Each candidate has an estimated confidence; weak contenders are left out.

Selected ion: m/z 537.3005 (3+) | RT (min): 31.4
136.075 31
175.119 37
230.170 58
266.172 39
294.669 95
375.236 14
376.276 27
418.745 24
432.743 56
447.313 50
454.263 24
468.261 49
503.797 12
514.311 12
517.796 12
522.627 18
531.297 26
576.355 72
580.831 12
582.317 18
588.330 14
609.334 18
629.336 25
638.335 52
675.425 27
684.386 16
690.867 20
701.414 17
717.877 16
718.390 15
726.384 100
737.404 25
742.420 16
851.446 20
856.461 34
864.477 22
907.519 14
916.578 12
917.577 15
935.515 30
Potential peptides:
* [TMT6plex]-YSGTVNLDRVTR (0.99)
Molecular formula: C66[13C]4H117N20[15N]O22; Calculated mass: 1608.8787 Da; Precursor mass error: +0.6 ppm; Explained intensity: 35%; Bonds covered: 7 of 11; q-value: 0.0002; Species: Felis catus; Precursor neutral mass: 1608.880 Da
Peak labels:
m/z 230.170: tag ion
m/z 638.335: b4
m/z 266.172: y4++
m/z 175.119: y1
m/z 856.461: y7-NH3
m/z 136.075: imm. Y
m/z 531.297: precursor-H2O+++
m/z 629.336: y5-NH3
m/z 737.404: b5
m/z 851.446: b6
m/z 609.334: y11++
m/z 742.420: y6-NH3
m/z 718.390: b11++
m/z 375.236: y3
m/z 514.311: y4-NH3
Likely interfering peptide: [TMT6plex]-RSDLYAVEAK[TMT6plex]/3 at m/z 537.32, with y1 376.276, y2 447.313, y3 576.355, b3 588.330, y4 675.425, b4 701.414, b5 864.477, b6 935.515

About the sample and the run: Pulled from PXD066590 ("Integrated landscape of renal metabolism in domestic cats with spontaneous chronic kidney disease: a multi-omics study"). Derived from Felis catus. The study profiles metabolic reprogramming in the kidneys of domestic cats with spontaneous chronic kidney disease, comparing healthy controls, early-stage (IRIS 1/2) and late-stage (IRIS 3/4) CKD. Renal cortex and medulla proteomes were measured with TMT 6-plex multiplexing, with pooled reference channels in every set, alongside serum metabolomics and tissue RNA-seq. Digestion: trypsin. For these measurements the instrument was Orbitrap Fusion Lumos.